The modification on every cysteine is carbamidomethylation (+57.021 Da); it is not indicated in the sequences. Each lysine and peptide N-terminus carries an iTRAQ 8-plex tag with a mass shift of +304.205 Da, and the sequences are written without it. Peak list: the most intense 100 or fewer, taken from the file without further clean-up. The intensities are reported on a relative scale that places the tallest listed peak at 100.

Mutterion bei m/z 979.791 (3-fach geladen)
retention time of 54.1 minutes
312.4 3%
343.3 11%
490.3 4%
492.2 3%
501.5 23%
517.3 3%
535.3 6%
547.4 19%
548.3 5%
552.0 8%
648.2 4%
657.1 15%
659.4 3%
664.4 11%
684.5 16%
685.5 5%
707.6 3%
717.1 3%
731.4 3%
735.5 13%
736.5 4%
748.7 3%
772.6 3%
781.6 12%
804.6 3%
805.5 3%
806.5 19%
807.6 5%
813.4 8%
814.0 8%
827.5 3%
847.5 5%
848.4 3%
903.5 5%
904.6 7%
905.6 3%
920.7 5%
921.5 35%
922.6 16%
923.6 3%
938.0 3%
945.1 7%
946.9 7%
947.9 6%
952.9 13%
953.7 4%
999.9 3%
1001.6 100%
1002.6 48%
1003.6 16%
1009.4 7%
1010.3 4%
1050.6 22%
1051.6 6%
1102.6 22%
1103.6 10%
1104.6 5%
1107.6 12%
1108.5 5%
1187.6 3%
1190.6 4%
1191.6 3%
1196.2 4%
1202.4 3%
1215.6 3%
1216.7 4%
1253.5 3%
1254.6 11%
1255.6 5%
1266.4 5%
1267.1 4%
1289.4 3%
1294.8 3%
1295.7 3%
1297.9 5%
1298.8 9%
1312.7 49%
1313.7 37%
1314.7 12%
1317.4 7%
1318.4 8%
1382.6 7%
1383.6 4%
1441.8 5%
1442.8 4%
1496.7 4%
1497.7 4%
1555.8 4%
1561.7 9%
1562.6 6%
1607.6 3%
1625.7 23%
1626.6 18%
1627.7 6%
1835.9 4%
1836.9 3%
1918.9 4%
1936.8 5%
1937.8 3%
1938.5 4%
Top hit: TEEAADEGM(ox)QNEPLTPGYHGFPAR 0.99
Modified residues: oxidation on M9
Theoretical neutral mass: 2936.3554 Da
Explained intensity: 71%
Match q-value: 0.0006
Source protein: RNA binding protein fox-1 homolog (Rbfox2, A6HSF3)
Residues the ladder does not order: T1-E2, P13-L14, P22-R24
Marked peaks: 343.3 (y3), 490.3 (y4), 501.5 (y9++), 517.3 (b2-H2O), 535.3 (b2), 547.4 (y5), 548.3 (y5 iso1), 657.1 (y12++), 664.4 (b3), 684.5 (y6), 685.5 (y6 iso1), 735.5 (b4), 736.5 (b4 iso1), 806.5 (b5), 807.6 (b5 iso1), 813.4 (b12++), 847.5 (y7), 848.4 (y7 iso1), 903.5 (b6-H2O), 904.6 (y8), 905.6 (y8 iso1), 921.5 (b6), 922.6 (b6 iso1), 1001.6 (y9), 1002.6 (y9 iso1), 1050.6 (b7), 1051.6 (b7 iso1), 1102.6 (y10), 1103.6 (y10 iso1), 1107.6 (b8), 1108.5 (b8 iso1), 1196.2 (b19++), 1254.6 (b9), 1255.6 (b9 iso1), 1295.7 (y12-NH3), 1312.7 (y12), 1313.7 (y12 iso1), 1382.6 (b10), 1383.6 (b10 iso1), 1441.8 (y13), 1442.8 (y13 iso1), 1496.7 (b11), 1497.7 (b11 iso1), 1555.8 (y14), 1625.7 (b12), 1626.6 (b12 iso1), 1835.9 (b14), 1836.9 (b14 iso1)

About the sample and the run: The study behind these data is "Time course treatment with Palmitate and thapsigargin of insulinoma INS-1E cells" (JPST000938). This sample is of Rattus rattus origin. Experimental condition: material: INS-1E insulinoma cells; strain: INS-1E. The digestion used trypsin. Mass spectrometer: LTQ Orbitrap Velos. Fragmentation method: CID. Fragment tolerance: 0.5 m/z.